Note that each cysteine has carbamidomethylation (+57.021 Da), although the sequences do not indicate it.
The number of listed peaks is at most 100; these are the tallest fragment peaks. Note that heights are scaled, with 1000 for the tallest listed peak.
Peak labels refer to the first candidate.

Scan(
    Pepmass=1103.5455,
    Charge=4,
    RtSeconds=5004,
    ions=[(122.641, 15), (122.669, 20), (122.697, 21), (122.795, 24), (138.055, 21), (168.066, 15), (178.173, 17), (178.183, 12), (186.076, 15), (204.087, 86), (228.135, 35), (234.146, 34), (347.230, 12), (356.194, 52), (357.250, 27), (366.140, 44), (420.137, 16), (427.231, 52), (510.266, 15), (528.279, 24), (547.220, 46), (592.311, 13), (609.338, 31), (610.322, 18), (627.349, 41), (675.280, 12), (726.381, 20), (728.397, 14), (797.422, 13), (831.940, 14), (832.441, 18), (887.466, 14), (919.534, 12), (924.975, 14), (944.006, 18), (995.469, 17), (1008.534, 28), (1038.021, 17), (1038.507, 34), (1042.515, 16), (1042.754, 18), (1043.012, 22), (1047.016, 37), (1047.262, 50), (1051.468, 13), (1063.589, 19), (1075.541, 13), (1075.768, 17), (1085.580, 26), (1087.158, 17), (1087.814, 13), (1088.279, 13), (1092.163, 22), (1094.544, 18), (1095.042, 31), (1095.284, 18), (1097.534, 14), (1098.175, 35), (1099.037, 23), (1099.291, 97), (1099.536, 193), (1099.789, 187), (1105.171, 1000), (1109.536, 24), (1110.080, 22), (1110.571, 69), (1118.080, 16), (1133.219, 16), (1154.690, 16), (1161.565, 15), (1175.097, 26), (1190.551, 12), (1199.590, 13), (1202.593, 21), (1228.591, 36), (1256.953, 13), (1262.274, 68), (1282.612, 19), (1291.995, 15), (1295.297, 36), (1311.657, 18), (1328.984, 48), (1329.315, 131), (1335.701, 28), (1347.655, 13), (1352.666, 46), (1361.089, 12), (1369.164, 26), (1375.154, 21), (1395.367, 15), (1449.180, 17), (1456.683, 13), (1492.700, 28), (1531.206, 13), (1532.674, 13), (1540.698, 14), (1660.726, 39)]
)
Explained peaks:
- y(3) +PLK, 357.250
- y(10), 1154.690
- y(18)^2+, 1038.021
- y(21)^2+ +SEI, 1202.593
- y(22)^2+ +C, 1282.612
- y(24)^2+ +GQ, 1375.154
- y(25)^2+ +Y, 1456.683
- y(29)^3+, 1109.536
- y(30)^3+ +R, 1161.565
- y(31)^3+ +N, 1199.590
- y(32)^3+ +S, 1228.591
- y(33)^3+ +T, 1262.274
- y(34)^3+ +V, 1295.297
- y(35)^3+ +T, 1328.984
- y(36)^3+ +A, 1352.666
- b(2) +LN, 228.135
- b(3) +Q, 356.194
- b(4) +A, 427.231
- b(5) +T, 528.279
- b(6) +V, 627.349
- b(7) +T, 728.397
- b(10) +SNR, 1085.580
- b(15)^2+, 831.940
- b(5)-H2O, 510.266
- b(6)-H2O, 609.338
- b(6)-NH3, 610.322
- b(8)-H2O, 797.422
- b(13)-NH3, 1335.701
- precursor-H2O^4+, 1099.037
- precursor-NH3^4+, 1099.291
- b(15)^2+ isotope, 832.441
- precursor-NH3^4+ isotope, 1099.536
- precursor-NH3^4+ 2nd isotope, 1099.789
- y(35)^3+ isotope, 1329.315
Plausible peptides:
- LNQATVTSNRPGLFYGQCSEICGSNHSFMPIVLEM[Oxidation]VPLK	0.85
- LNQATVTSNRPGLFYGQCSEICGSNHSFM[Oxidation]PIVLEMVPLK	0.05
Localization is not certain.
Chemical formula: C192H304N52O59S4; Error: +5.9 ppm; Share of listed intensity explained: 38%; Cleavages seen: 16 of 38; Observed mass: 4410.153 Da; Order not shown by the fragments: L1-N2, P11-F14, G16-Q17, S19-I21, C22-M29, P30-V36, P37-K39

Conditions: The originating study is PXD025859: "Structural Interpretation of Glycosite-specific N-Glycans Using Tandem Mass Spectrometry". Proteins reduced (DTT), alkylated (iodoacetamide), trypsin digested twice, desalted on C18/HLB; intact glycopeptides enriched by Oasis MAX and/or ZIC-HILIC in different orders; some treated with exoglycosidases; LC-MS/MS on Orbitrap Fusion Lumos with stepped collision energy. The enzyme used for digestion was trypsin. Measured on Orbitrap Fusion Lumos (HCD).